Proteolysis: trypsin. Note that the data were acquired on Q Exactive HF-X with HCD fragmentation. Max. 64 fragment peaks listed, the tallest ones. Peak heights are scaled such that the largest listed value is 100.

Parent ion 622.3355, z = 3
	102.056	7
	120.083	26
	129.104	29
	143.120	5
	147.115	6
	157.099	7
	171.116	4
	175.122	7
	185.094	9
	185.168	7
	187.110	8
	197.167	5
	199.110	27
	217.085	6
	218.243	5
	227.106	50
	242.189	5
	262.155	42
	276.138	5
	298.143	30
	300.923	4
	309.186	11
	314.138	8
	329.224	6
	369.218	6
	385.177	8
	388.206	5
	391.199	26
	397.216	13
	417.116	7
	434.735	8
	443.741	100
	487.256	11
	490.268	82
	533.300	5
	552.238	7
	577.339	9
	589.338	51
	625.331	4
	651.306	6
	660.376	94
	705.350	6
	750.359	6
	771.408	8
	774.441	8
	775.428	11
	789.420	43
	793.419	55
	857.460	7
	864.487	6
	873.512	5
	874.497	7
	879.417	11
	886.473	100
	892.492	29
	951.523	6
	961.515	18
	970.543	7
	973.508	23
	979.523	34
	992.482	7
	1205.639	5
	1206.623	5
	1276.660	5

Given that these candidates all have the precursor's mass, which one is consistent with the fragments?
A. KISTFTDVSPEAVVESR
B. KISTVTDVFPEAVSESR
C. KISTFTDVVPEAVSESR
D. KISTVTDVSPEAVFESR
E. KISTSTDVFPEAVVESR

It's A: KISTFTDVSPEAVVESR.

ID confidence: very strong, 99%
Peaks accounted for:
102.056  imm E
120.083  imm F
143.120  internal AV-CO
157.099  internal SP-CO
171.116  internal AV
175.122  y1
185.094  internal SP
187.110  internal VS
199.110  internal PE-CO
217.085  internal TD
227.106  internal PE
242.189  b2
262.155  y2
298.143  internal PEA
314.138  internal SPE
329.224  b3
385.177  internal SPEA
388.206  b7-H2O²⁺
391.199  y3
397.216  b7²⁺
434.735  y8-H2O²⁺
443.741  y8²⁺
487.256  y9²⁺
490.268  y4
577.339  b5
589.338  y5
625.331  internal PEAVVE
660.376  y6
771.408  y7-H2O
789.420  y7
793.419  b7
886.473  y8
892.492  b8
951.523  a9
961.515  b9-H2O
973.508  y9
979.523  b9
1276.660  b12